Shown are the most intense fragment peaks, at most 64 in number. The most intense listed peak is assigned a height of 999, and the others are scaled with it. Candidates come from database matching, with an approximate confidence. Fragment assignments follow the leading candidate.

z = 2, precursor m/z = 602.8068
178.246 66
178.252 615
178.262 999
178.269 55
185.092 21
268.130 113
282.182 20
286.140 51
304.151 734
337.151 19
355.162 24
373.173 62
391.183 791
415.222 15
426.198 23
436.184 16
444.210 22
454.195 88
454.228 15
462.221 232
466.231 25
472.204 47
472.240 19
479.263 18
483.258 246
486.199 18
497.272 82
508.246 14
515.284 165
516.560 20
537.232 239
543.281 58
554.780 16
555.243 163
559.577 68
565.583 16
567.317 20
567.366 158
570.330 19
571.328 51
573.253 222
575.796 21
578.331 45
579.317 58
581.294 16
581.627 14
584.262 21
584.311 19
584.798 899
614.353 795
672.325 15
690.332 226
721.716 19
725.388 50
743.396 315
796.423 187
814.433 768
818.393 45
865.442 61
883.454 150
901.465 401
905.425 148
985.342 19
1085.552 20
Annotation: internal SP at 185.092, b(3)-H2O at 282.182, y(3)-H2O at 286.140, y(3) at 304.151, y(4)-H2O at 373.173, y(4) at 391.183, y(5)-H2O at 444.210, y(5) at 462.221, b(5)-H2O at 497.272, b(5) at 515.284, y(6)-H2O at 573.253, b(6) at 614.353, y(7)-H2O at 672.325, y(7) at 690.332, b(7)-H2O at 725.388, b(7) at 743.396, b(8)-H2O at 796.423, b(8) at 814.433, y(8) at 818.393, b(9)-H2O at 883.454, b(9) at 901.465, y(9) at 905.425, b(11) at 1085.552
Possible identities:
#1 ISVSQVEASPST: 0.99
PTMs: none
Theoretical neutral mass: 1203.5983 Da
Matched intensity: 55%
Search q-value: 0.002
Protein match: Microtubule-associated protein 1B (MAP1B, P46821)
Protein positions: 1721-1732
Organism: Homo sapiens
Order not shown by the fragments: I1-V3, P10-S11

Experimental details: Material from Homo sapiens was analysed. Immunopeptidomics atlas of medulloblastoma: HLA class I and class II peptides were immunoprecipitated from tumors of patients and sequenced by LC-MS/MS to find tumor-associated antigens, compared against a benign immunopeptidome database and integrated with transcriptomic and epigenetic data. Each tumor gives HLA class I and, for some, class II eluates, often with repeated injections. Protease treatment was omitted before the peptides were measured. The fragmentation method was CID, and the measurements were made on Orbitrap Fusion Lumos.